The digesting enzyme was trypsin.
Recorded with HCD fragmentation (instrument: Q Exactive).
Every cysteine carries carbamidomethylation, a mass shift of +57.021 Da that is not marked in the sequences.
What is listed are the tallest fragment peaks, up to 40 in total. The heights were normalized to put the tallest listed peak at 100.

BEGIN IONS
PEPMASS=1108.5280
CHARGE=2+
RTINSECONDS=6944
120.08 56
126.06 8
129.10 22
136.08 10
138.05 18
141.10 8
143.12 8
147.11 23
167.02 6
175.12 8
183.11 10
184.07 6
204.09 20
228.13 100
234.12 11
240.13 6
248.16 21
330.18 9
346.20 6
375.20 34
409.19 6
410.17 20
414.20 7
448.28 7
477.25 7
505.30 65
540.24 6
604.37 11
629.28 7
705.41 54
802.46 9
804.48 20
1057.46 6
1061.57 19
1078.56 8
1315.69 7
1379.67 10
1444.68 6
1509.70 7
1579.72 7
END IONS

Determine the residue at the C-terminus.
It is lysine (K).

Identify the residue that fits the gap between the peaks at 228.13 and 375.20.
The gap comes to 147.07. The residue that fits is phenylalanine (F), residue mass 147.07.

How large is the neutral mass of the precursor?
By the relation M = (m/z − 1.00728) × 2, M is 2215.041 Da.

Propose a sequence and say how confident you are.
LNFFDAEGNM(ox)QEVTVGSLTK, near certain, 99%

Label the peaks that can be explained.
y1: 147.11
y2: 248.16
y4: 448.28
y5: 505.30
y6: 604.37
y7: 705.41
y8: 804.48
y10: 1061.57
y13: 1379.67
b2: 228.13
b3: 375.20
y1-H2O: 129.10
y13-CH4SO: 1315.69
internal-NFF: 409.19
internal-FFD: 410.17
immonium F: 120.08

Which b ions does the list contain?
b2 and b3.

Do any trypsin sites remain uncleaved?
No.